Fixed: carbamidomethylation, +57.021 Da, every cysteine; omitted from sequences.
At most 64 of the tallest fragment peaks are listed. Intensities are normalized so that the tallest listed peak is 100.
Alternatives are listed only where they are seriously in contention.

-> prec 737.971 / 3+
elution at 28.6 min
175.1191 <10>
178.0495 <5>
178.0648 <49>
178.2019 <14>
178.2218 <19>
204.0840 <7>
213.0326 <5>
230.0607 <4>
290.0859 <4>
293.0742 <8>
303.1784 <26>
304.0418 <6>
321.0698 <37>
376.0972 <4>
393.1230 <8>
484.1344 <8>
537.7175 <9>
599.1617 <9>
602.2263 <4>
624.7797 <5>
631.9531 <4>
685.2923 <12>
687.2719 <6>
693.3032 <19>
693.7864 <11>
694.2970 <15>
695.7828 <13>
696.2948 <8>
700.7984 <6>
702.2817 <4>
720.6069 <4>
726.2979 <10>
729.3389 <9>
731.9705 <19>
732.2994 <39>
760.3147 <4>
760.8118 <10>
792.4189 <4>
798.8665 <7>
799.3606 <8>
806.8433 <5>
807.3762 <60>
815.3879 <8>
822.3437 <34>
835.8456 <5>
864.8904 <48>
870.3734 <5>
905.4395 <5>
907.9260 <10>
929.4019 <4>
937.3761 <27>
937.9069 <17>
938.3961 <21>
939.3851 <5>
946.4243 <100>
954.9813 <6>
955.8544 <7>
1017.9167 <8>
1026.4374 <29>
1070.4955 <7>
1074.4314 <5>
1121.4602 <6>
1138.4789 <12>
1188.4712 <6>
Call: CCYDGVRINHDETCEQR
Probability: 99%
Intensity explained: 64%
Cleavages seen: 12 of 16
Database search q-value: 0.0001
Neutral mass: 2210.891 Da
Order taken from the database: G5-V6, R7-I8, T13-E15
Fragment assignments:
175.1191 <10> "y1"
178.0495 <5> "?"
178.0648 <49> "?"
178.2019 <14> "?"
178.2218 <19> "?"
204.0840 <7> "?"
213.0326 <5> "?"
230.0607 <4> "?"
290.0859 <4> "?"
293.0742 <8> "a2"
303.1784 <26> "y2"
304.0418 <6> "?"
321.0698 <37> "b2"
376.0972 <4> "?"
393.1230 <8> "?"
484.1344 <8> "b3"
537.7175 <9> "y8++"
599.1617 <9> "b4"
602.2263 <4> "?"
624.7797 <5> "?"
631.9531 <4> "?"
685.2923 <12> "?"
687.2719 <6> "b11-NH3++"
693.3032 <19> "y5"
693.7864 <11> "?"
694.2970 <15> "?"
695.7828 <13> "b11++"
696.2948 <8> "?"
700.7984 <6> "?"
702.2817 <4> "?"
720.6069 <4> "?"
726.2979 <10> "?"
729.3389 <9> "y11++"
731.9705 <19> "p-H2O+++"
732.2994 <39> "p-NH3+++"
760.3147 <4> "b12++"
760.8118 <10> "?"
792.4189 <4> "?"
798.8665 <7> "y13-NH3++"
799.3606 <8> "?"
806.8433 <5> "?"
807.3762 <60> "y13++"
815.3879 <8> "?"
822.3437 <34> "y6"
835.8456 <5> "?"
864.8904 <48> "y14++"
870.3734 <5> "?"
905.4395 <5> "?"
907.9260 <10> "?"
929.4019 <4> "?"
937.3761 <27> "y7"
937.9069 <17> "y15-NH3++"
938.3961 <21> "?"
939.3851 <5> "?"
946.4243 <100> "y15++"
954.9813 <6> "?"
955.8544 <7> "?"
1017.9167 <8> "y16-NH3++"
1026.4374 <29> "y16++"
1070.4955 <7> "?"
1074.4314 <5> "y8"
1121.4602 <6> "b9-NH3"
1138.4789 <12> "b9"
1188.4712 <6> "y9"

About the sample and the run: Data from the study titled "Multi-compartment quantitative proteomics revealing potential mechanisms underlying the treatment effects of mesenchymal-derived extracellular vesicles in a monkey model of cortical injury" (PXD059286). Source organism: Macaca mulatta. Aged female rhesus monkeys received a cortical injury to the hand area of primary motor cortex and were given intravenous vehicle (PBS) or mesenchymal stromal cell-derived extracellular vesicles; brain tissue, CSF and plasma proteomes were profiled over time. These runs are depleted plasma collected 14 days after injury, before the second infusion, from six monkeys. The sample: material: depleted plasma; health: cortical injury of primary motor cortex; time: 14 days after injury (before second infusion). Digestion enzyme: trypsin. The fragmentation method was HCD, and the measurements were made on Orbitrap Fusion Lumos.